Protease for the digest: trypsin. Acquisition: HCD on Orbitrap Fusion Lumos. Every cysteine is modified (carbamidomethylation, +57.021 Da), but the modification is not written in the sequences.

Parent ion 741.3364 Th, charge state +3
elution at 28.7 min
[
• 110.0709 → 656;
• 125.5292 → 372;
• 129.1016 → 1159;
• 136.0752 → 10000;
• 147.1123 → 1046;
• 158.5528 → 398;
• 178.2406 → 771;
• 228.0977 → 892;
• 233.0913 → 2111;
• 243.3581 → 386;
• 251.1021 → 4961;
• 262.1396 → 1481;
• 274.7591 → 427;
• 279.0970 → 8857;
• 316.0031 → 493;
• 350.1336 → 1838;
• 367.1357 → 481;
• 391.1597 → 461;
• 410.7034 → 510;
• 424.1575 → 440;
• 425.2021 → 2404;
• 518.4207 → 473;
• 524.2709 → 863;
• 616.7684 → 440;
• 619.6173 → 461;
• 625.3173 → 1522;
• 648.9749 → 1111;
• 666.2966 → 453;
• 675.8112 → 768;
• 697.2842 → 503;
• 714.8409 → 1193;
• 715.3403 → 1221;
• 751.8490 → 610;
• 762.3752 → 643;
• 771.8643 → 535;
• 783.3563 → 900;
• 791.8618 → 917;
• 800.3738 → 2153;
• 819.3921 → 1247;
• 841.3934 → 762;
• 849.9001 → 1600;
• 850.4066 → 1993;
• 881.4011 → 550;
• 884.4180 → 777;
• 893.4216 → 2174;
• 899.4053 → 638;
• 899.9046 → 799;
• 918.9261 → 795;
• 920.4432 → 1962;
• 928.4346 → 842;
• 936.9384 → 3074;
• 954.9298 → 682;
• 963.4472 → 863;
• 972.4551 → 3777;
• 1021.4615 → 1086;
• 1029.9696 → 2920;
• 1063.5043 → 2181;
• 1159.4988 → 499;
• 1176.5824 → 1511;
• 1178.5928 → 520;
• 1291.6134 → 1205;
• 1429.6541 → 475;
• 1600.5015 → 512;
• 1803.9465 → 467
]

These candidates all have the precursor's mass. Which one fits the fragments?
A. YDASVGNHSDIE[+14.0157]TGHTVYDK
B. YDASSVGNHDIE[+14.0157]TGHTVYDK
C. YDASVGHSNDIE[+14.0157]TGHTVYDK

B, sequence YDASSVGNHDIE[+14.0157]TGHTVYDK.

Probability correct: 90%
Assignments:
136.0752 immonium Y
279.0970 b2
251.1021 a2
972.4551 y18^2
936.9384 y17^2
1029.9696 y19^2
425.2021 y3
1063.5043 y9
893.4216 y16^2
800.3738 y14^2
850.4066 y15^2 isotope
920.4432 y8
350.1336 b3
849.9001 y15^2
625.3173 y5
1176.5824 y10
262.1396 y2
819.3921 y7
715.3403 y12^2 isotope
1291.6134 y11
714.8409 y12^2
129.1016 y1-H2O
1021.4615 y19-NH3^2
147.1123 y1
791.8618 y14-NH3^2
524.2709 y4
963.4472 y18-H2O^2
899.9046 b17^2 isotope
884.4180 y16-H2O^2
841.3934 y15-NH3^2
110.0709 immonium H
762.3752 y6
899.4053 b17^2
771.8643 y13^2
1159.4988 b11
367.1357 internal-NHD
424.1575 internal-GNHD